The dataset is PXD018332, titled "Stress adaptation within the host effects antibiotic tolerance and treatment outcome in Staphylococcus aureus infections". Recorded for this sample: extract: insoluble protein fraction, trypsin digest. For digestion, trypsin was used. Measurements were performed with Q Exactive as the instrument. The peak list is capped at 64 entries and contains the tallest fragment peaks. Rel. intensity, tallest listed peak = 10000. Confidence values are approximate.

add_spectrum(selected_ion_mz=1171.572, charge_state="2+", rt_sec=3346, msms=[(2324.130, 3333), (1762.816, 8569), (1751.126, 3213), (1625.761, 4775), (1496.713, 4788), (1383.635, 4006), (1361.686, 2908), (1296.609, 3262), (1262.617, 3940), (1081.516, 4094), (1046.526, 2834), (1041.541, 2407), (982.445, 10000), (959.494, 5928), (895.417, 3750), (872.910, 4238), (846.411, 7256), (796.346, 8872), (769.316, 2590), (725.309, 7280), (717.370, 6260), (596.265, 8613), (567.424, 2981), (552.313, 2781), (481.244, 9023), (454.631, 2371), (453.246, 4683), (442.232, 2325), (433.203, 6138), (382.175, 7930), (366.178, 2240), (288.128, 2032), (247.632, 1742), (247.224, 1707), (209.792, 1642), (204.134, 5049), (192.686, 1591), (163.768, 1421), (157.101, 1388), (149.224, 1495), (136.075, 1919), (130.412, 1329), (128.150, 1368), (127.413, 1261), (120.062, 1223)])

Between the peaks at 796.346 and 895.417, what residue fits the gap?
The two peaks differ by 99.071; this matches valine (V), residue mass 99.068.

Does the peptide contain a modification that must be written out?
No, there is none to report.

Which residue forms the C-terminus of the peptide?
Residue: lysine (K).

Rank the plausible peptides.
* FAYVVHELSNTVSVAEYNDGK: 99%

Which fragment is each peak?
136.08 immonium Y; 204.13 y2; 366.18 int(VHE); 382.18 b3; 433.20 y4; 453.25 a4; 481.24 b4; 596.27 y5; 717.37 b6; 725.31 y6; 796.35 y7; 846.41 b7; 872.91 y16-H2O^2; 895.42 y8; 959.49 b8; 982.45 y9; 1046.53 b9; 1081.52 y10; 1296.61 y12; 1383.64 y13; 1496.71 y14; 1625.76 y15; 1762.82 y16

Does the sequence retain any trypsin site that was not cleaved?
There are none.

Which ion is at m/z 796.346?
That peak, m/z 796.346, is y7: the last 7 residues (AEYNDGK), charge 1+.

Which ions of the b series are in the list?
b3, b4, b6, b7, b8 and b9.